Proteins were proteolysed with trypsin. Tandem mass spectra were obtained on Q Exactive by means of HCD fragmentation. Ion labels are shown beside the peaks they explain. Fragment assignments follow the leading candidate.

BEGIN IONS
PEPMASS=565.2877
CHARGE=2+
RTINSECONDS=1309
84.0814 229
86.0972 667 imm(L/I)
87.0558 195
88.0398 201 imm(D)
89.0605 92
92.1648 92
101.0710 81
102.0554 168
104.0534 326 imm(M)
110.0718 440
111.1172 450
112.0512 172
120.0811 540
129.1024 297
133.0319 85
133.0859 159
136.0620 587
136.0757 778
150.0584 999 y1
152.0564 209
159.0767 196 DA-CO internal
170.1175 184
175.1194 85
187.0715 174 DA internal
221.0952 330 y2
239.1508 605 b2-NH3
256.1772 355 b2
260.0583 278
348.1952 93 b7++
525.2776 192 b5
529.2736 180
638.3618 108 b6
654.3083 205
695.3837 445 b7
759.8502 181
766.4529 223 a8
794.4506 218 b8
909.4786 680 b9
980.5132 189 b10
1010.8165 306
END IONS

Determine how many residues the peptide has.
Length: 11 residues.

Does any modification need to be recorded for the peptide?
No.

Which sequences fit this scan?
VRPGDLGVDAM (0.99)

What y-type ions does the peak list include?
y1 and y2.

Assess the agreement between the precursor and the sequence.
Theoretical m/z = 565.2871, thus error = +1.0 ppm.

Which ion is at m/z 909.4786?
m/z 909.4786 is labelled b9, which refers to the first 9 residues (VRPGDLGVD), charge 1+.

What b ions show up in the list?
b2, b5, b6, b7, b8, b9 and b10.